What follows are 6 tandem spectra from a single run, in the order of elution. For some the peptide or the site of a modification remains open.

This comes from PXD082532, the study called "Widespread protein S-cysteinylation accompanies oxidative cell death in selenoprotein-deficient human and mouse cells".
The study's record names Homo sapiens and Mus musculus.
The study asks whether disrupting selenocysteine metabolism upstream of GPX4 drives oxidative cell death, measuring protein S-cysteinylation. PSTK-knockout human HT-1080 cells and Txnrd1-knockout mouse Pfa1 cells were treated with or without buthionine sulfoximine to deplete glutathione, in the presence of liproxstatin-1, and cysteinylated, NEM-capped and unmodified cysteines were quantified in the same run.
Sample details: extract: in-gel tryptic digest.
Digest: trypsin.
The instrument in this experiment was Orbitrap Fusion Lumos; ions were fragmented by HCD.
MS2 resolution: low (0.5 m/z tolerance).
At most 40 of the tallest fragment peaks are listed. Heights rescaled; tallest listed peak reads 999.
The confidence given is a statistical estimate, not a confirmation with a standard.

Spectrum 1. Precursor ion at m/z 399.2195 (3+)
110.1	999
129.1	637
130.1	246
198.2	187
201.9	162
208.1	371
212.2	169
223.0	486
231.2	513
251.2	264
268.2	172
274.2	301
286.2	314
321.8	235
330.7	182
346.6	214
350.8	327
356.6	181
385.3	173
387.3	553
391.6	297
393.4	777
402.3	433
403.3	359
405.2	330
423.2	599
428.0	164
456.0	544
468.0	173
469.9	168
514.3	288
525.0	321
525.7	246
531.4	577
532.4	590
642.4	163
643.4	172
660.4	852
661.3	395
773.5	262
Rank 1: (+42.01)-DKHIEEVRK
Conf.: 85%
Other contenders: other - 15%
Mods: acetylation on the N-terminus | Source protein: Stathmin (STMN1, P16949)
Fragment matches: 110.1 imm. H | 129.1 y1-18 | 201.9 y3^2 | 212.2 b3^2 | 268.2 b2-18 | 286.2 b2 | 321.8 y5-18^2 | 330.7 y5^2 | 350.8 b8^3 | 385.3 y3-17 | 387.3 y6^2 | 393.4 precursor-18^3 | 402.3 y3 | 405.2 b3-18 | 423.2 b3 | 456.0 y7^2 | 514.3 y4-17 | 525.7 b8^2 | 531.4 y4 | 642.4 y5-18 | 643.4 y5-17 | 660.4 y5 | 661.3 y5 M+1 | 773.5 y6

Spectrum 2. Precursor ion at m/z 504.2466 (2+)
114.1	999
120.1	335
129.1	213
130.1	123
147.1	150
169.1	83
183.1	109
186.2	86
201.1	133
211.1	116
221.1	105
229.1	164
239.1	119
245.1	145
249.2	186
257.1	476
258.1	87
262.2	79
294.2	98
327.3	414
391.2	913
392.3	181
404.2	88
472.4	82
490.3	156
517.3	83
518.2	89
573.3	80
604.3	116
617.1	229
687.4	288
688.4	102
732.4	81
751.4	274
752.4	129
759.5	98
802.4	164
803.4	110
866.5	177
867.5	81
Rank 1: (+42.01)-VDFNVPM(+15.99)K
Conf.: 85%
Other contenders: other - 15%
Mods: acetylation on the N-terminus and oxidation on M7
Fragment matches: 114.1 a1 | 120.1 imm. F | 129.1 y1-18 | 147.1 y1 | 229.1 a2 | 239.1 b2-18 | 257.1 b2 | 294.2 y2 | 391.2 y3 | 392.3 y3 M+1 | 404.2 b3 | 490.3 y4 | 518.2 b4 | 604.3 y5 | 751.4 y6 | 752.4 y6 M+1 | 866.5 y7 | 867.5 y7 M+1

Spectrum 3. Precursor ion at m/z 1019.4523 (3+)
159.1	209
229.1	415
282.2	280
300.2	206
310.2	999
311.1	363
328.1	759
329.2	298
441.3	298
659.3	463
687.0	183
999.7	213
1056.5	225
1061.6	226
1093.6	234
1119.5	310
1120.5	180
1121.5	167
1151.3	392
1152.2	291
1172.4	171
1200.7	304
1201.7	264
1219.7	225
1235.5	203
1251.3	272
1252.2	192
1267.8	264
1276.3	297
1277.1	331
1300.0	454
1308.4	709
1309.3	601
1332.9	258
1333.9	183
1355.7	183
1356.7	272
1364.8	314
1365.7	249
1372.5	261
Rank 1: (+43.01)-VSVINTVDTSHEDMIHDAQM(+15.99)DYYGTR
Conf.: 30%
Other contenders: other - 70%
Fragment matches: 659.3 y5 | 687.0 y11^2 | 999.7 y16^2 | 1093.6 y18^2 | 1151.3 y19^2 | 1200.7 y20^2 | 1235.5 y10 | 1251.3 y21^2 | 1308.4 y22^2 | 1355.7 y23-18^2 or y11-17 | 1364.8 y23^2 | 1372.5 y11

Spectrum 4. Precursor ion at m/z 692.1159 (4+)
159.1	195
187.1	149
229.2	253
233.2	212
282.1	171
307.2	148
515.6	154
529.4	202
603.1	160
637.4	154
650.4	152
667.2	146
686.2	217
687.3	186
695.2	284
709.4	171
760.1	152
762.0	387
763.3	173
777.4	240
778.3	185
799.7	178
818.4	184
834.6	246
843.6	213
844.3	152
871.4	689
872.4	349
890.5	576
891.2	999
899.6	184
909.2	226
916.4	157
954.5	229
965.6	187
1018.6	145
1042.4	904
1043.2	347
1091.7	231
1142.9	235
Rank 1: (+42.01)-QQALTVSTDPEHRFELALQLGELK
Conf.: 30%
Other contenders: other - 70%
Fragment matches: 282.1 b2-17 | 695.2 y18^3 | 709.4 y12^2 | 762.0 y20^3 | 777.4 y13^2 | 799.7 y21^3 | 871.4 y8 or b8 | 890.5 y15^2 | 1042.4 y18^2 | 1091.7 y19^2

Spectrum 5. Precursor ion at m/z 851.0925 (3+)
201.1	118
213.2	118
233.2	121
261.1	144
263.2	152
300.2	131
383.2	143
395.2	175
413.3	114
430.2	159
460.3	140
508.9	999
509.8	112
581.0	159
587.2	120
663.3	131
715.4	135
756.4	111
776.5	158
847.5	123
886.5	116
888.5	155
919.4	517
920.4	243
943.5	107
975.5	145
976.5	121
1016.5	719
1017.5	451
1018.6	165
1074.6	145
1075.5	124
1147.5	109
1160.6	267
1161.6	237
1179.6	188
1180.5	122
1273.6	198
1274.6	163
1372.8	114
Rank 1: (+42.01)-LGSLVDEFKELVYPPDYNPEGK
Conf.: 35%
Other contenders: other - 65%
Fragment matches: 213.2 b2 | 300.2 b3 | 395.2 b4-18 | 413.3 b4 | 430.2 y4 | 460.3 y8^2 | 508.9 y9^2 | 581.0 b10^2 | 756.4 b7 | 919.4 y8 | 920.4 y8 M+1 | 1016.5 y9 | 1017.5 y9 M+1 | 1160.6 b10 | 1161.6 b10 M+1 | 1179.6 y10 | 1180.5 y10 M+1 | 1273.6 b11 | 1274.6 b11 M+1 | 1372.8 b12

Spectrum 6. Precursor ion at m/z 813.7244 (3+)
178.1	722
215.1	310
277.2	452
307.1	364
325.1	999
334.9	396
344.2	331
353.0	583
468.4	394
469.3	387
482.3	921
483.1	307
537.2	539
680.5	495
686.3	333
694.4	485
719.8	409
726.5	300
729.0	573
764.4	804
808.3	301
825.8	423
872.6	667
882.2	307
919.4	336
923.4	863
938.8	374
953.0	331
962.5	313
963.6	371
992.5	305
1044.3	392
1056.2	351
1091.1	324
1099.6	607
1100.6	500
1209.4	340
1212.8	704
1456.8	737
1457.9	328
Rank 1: (+42.01)-YFEITSEAPFLHYLSMFSSK
Conf.: 80%
Other contenders: other - 20%
Fragment matches: 178.1 a1 | 468.4 y4 | 482.3 b3 | 483.1 b3 M+1 | 680.5 y11^2 | 729.0 y12^2 | 764.4 y13^2 | 872.6 y15^2 | 923.4 y16^2 | 962.5 y8 | 1044.3 y18^2 | 1099.6 y9 | 1100.6 y9 M+1 | 1212.8 y10 | 1456.8 y12 | 1457.9 y12 M+1